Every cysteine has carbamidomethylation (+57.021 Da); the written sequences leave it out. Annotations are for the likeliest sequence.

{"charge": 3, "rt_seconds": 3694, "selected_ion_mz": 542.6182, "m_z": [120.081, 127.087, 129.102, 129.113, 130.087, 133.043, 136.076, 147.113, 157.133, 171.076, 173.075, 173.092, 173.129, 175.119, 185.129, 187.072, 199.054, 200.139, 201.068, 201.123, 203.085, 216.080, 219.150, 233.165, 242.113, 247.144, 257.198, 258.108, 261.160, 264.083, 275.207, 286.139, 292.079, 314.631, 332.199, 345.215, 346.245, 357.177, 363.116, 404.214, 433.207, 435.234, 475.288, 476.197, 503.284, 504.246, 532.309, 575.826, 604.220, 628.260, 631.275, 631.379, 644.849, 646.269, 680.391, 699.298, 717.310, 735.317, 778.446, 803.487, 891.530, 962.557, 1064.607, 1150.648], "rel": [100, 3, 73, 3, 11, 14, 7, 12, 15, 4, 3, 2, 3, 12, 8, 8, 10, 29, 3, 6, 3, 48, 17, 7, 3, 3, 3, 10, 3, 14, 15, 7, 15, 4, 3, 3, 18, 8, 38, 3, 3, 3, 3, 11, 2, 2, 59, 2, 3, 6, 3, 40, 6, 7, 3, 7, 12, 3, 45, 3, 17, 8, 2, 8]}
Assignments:
mz,ion
147.113,y1
275.207,y2
346.245,y3
475.288,y4
532.309,y5
631.379,y6
778.446,y7
891.530,y8
1150.648,y11
575.826,y11 2+
292.079,b2
363.116,b3
476.197,b4
735.317,b7
129.102,y1-H2O
130.087,y1-NH3
257.198,y2-H2O
646.269,b6-H2O
717.310,b7-H2O
133.043,a1
264.083,a2
157.133,AL-CO internal
173.092,TA internal
173.129,LS-CO internal
185.129,AL internal
187.072,GE internal
200.139,AK internal
201.123,LS internal
203.085,MA internal
219.150,FV-CO internal
233.165,LF-CO internal
247.144,FV internal
258.108,GEA internal
261.160,LF internal
286.139,VGE internal
332.199,ALF internal
357.177,VGEA internal
433.207,FVGE internal
120.081,imm(F)
Candidates:
* CMALSTALFVGEAKK 0.99
Mass error: +0.7 ppm | Bond coverage: 11 of 14 | Order not fixed by the main ion series: C1-M2, S5-A7

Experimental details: Sample origin: Dreissena polymorpha. Proteins were subjected to digestion with trypsin. MS used: Q Exactive HF.